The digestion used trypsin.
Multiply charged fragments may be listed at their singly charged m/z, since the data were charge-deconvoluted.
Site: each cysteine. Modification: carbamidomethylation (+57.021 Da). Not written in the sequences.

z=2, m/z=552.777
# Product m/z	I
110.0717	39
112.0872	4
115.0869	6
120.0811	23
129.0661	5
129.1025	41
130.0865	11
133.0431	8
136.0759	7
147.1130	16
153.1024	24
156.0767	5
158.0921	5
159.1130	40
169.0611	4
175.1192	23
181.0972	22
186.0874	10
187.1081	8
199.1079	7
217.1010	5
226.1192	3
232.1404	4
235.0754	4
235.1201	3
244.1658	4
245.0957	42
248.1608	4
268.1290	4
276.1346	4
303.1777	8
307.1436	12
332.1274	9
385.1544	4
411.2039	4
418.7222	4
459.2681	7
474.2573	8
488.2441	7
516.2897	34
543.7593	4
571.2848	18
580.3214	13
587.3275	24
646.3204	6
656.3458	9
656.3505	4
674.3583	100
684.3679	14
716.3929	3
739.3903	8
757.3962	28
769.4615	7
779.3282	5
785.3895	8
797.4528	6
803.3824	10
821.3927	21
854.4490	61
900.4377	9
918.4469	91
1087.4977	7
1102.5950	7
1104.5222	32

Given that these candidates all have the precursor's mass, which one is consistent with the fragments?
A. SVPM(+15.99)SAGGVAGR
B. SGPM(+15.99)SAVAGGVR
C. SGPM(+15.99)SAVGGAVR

Select A (SVPM(+15.99)SAGGVAGR). b and y ions matched to peaks: 11 for A, 3 for B and 3 for C.

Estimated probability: 0.99
Interpreted peaks:
112.09  imm. R-17
129.07  internal AG
158.09  y1-17
159.11  a2
175.12  y1
186.09  internal AGG
187.11  b2
217.10  internal PM(+15.99)-28
232.14  y2
235.08  internal M(+15.99)S
245.10  internal PM(+15.99)
303.18  y3
332.13  internal PM(+15.99)S
411.20  y9^2+
459.27  y5
516.29  y6
587.33  y7
656.35  y8-18
674.36  y8
757.40  y9-64
803.38  y9-18
821.39  y9
854.45  y10-64
900.44  y10-18
918.45  y10